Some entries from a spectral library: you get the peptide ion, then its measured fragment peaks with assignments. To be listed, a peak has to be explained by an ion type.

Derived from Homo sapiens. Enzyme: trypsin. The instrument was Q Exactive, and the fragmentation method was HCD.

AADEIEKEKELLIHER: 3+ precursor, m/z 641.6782
102.055; 85 (E immonium)
110.072; 342 (H immonium)
115.087; 999 (a2)
143.082; 633 (b2)
159.078; 57 (AD-CO internal)
175.119; 709 (y1)
187.071; 306 (AD internal)
215.139; 90 (EI-CO internal)
217.082; 108 (DE-CO internal)
221.114; 96 (y3 2+)
240.135; 460 (EK-H2O internal)
243.134; 107 (EI internal)
245.077; 485 (DE internal)
258.109; 440 (b3)
258.145; 121 (EK internal)
277.655; 79 (y4 2+)
304.161; 93 (y2)
316.114; 86 (ADE internal)
358.161; 92 (DEI internal)
387.149; 98 (b4)
424.197; 67 (y3-NH3)
441.221; 539 (y3)
554.305; 774 (y4)
647.876; 260 (y10 2+)
667.389; 513 (y5)
712.397; 251 (y11 2+)
768.939; 120 (y12 2+)
769.446; 191 (y12 2+ isotope)
780.471; 324 (y6)
824.448; 71 (y13-H2O 2+)
833.456; 103 (y13 2+)
882.474; 81 (y14-NH3 2+)
890.969; 498 (y14 2+)
909.511; 346 (y7)
926.489; 88 (y15 2+)
1037.597; 223 (y8)
1166.644; 97 (y9)
1167.640; 99 (y9 isotope)
Confidence: almost certain

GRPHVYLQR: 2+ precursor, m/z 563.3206
101.072; 127 (Q immonium)
110.072; 592 (H immonium)
112.088; 210 (R-NH3 immonium)
136.076; 203 (Y immonium)
158.092; 49 (y1-NH3)
175.119; 767 (y1)
197.103; 999 (b2-NH3)
207.124; 69 (PH-CO internal)
214.130; 493 (b2)
235.119; 377 (PH internal)
274.160; 50 (b5 2+)
286.152; 142 (y2-NH3)
334.189; 55 (PHV internal)
355.691; 136 (b6 2+)
408.230; 138 (y6 2+)
416.262; 56 (y3)
431.216; 49 (b4-NH3)
448.244; 155 (b4)
456.757; 408 (y7 2+)
519.316; 123 (a5)
526.296; 63 (y8-NH3 2+)
547.308; 134 (b5)
554.810; 229 (precursor-NH3 2+)
579.323; 304 (y4)
678.387; 300 (y5)
710.378; 71 (b6)
795.463; 149 (a7)
815.449; 79 (y6)
823.458; 171 (b7)
912.505; 781 (y7)
923.520; 55 (a8)
951.514; 162 (b8)
Confidence: highly likely

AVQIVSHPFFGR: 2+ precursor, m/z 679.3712
101.071; 999 (Q immonium)
110.071; 839 (H immonium)
120.081; 922 (F immonium)
143.118; 678 (a2)
171.113; 820 (b2)
175.119; 648 (y1)
299.171; 889 (b3)
585.315; 323 (y10-H2O 2+)
623.329; 995 (y5)
760.396; 137 (y6)
847.420; 858 (y7)
946.493; 856 (y8)
Confidence: almost certain

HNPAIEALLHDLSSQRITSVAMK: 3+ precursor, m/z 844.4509
101.071; 25 (Q immonium)
110.072; 867 (H immonium)
129.102; 88 (y1-H2O)
130.086; 46 (y1-NH3)
147.113; 118 (y1)
169.097; 32 (PA internal)
199.181; 167 (LL-CO internal)
212.103; 25 (NP internal)
224.114; 105 (a2)
227.175; 49 (LL internal)
235.083; 232 (b2-NH3)
252.109; 999 (b2)
278.154; 45 (y2)
282.180; 30 (PAI internal)
349.191; 27 (y3)
482.262; 40 (PAIEA internal)
749.411; 29 (y7)
786.912; 32 (y14 2+)
935.514; 39 (y17 2+)
1000.040; 48 (y18 2+)
1092.087; 43 (b20 2+)
1132.115; 40 (y21-NH3 2+)
1140.619; 458 (y21 2+)
1197.641; 35 (y22 2+)
1207.657; 34 (y11)
1320.726; 77 (y12)
1572.793; 116 (y14)
Confidence: almost certain